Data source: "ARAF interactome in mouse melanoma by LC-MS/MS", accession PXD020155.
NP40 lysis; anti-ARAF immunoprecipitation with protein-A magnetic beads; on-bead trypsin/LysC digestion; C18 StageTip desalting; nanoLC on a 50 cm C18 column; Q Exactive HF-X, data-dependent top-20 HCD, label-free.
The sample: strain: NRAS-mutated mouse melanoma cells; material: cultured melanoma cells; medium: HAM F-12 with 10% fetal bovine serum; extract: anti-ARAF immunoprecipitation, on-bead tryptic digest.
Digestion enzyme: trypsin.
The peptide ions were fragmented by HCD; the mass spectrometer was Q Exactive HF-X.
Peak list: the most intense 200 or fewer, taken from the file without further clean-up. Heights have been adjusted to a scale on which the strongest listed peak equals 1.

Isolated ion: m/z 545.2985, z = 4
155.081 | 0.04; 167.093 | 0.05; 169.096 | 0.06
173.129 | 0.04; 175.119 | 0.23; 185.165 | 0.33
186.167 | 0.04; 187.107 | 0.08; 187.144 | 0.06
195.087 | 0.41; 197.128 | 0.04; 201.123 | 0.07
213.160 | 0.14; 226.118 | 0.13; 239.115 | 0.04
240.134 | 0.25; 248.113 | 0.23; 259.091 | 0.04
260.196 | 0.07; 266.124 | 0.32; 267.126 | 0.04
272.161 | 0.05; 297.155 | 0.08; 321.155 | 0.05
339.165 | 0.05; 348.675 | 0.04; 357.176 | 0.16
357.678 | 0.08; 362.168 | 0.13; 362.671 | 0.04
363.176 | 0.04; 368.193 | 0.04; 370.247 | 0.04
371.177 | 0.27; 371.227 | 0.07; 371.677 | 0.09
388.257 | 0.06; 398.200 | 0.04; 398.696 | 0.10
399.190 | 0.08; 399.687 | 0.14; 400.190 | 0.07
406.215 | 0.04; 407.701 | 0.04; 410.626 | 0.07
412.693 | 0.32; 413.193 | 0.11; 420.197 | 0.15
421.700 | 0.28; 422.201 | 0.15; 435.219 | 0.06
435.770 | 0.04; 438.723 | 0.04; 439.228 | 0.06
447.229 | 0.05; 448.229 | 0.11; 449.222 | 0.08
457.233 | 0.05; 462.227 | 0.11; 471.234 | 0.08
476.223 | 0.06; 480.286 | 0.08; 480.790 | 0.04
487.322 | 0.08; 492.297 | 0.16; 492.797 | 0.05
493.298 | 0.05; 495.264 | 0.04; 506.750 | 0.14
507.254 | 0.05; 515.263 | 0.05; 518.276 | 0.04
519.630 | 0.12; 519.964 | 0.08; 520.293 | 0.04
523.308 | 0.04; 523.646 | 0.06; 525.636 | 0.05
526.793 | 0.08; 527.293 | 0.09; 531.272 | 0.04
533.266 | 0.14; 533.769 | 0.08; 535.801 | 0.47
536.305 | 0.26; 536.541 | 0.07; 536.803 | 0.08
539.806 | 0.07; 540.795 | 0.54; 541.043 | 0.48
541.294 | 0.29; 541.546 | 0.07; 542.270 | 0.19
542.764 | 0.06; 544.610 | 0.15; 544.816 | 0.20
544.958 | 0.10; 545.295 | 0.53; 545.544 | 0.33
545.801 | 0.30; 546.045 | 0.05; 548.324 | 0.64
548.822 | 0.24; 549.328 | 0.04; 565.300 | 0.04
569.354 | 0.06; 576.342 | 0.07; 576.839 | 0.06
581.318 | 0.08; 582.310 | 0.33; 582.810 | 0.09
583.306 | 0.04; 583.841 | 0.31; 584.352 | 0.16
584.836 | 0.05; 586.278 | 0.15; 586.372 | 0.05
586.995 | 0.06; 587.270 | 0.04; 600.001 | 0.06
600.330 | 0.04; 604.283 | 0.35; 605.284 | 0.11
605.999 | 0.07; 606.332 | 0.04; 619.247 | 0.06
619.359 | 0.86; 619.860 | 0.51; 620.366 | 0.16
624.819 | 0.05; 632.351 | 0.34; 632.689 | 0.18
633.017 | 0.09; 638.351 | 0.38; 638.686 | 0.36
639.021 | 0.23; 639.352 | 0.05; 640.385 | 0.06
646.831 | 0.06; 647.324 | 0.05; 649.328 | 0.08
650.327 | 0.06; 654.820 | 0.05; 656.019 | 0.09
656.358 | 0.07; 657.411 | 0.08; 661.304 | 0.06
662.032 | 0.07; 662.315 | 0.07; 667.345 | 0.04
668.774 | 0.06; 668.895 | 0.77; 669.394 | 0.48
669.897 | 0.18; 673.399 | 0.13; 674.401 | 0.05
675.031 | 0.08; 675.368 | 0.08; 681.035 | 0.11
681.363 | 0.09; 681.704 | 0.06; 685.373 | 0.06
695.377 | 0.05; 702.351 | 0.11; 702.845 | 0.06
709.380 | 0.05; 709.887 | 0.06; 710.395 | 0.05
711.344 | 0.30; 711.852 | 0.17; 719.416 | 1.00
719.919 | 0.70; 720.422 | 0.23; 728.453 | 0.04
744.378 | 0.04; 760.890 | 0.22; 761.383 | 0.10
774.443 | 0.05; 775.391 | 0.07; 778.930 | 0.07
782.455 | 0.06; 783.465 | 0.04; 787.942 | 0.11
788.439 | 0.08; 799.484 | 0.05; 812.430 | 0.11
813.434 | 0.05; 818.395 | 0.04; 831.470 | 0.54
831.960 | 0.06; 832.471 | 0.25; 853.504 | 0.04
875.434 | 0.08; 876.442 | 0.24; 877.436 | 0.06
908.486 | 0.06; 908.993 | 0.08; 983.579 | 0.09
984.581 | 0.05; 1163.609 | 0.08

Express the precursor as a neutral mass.
By the relation M = (m/z − 1.00728) × 4, M is 2177.165 Da.

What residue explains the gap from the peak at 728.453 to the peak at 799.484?
The two peaks differ by 71.031; this matches alanine (A), residue mass 71.037.

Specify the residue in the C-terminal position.
Arginine (R)

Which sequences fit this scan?
HGAPGPSHTVAAPQAAAAAALRR
Match confidence: 99%

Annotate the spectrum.
155.081: internal PG
167.093: a2
169.096: internal AP
173.129: internal TV-CO
175.119: y1
195.087: b2
201.123: internal TV
226.118: internal PQ
239.115: internal HT
240.134: internal AAP
248.113: b3-H2O
266.124: b3
267.126: b3 M+1
272.161: internal TVA
297.155: internal APQ
339.165: internal PGPS
362.168: b8-H2O++
362.671: b8-H2O++ M+1
363.176: b8-H2O++ M+2
368.193: internal AAPQ
371.177: b8++
371.677: b8++ M+1
412.693: b9-H2O++
413.193: b9-H2O++ M+1
420.197: b5
421.700: b9++
422.201: b9++ M+1
435.770: y9++
439.228: internal PQAAA
462.227: b10-H2O++
471.234: b10++
476.223: internal PGPSH
506.750: b11++
507.254: b11++ M+1
525.636: y16+++
533.266: b12-H2O++
533.769: b12-H2O++ M+1
539.806: y11-NH3++
540.795: precursor-H2O++++
541.043: precursor-NH3++++
541.294: precursor-NH3++++ M+1
541.546: precursor-NH3++++ M+2
542.270: b12++
545.295: precursor++++
545.544: precursor++++ M+1
548.324: y11++
548.822: y11++ M+1
549.328: y11++ M+2
569.354: y5-NH3
583.841: y12++
586.278: b7-H2O
586.372: y5
586.995: y18+++
604.283: b7
605.284: b7 M+1
605.999: y19+++
606.332: y19+++ M+1
619.359: y13++
619.860: y13++ M+1
620.366: y13++ M+2
638.351: y20+++
638.686: y20+++ M+1
639.021: y20+++ M+2
639.352: y20+++ M+3
640.385: y6-NH3
654.820: b14++
657.411: y6
662.032: y21+++
668.895: y14++
669.394: y14++ M+1
669.897: y14++ M+2
681.035: y22+++
681.363: y22+++ M+1
719.416: y15++
719.919: y15++ M+1
720.422: y15++ M+2
728.453: y7
778.930: y16-H2O++
782.455: y8-NH3
783.465: y8-NH3 M+1
787.942: y16++
788.439: y16++ M+1
799.484: y8
831.470: y17++
853.504: y9-NH3
908.486: y19++
908.993: y19++ M+1

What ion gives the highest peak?
Ion y15++ is the peak at m/z 719.416: the last 15 residues (TVAAPQAAAAAALRR), charge 2+.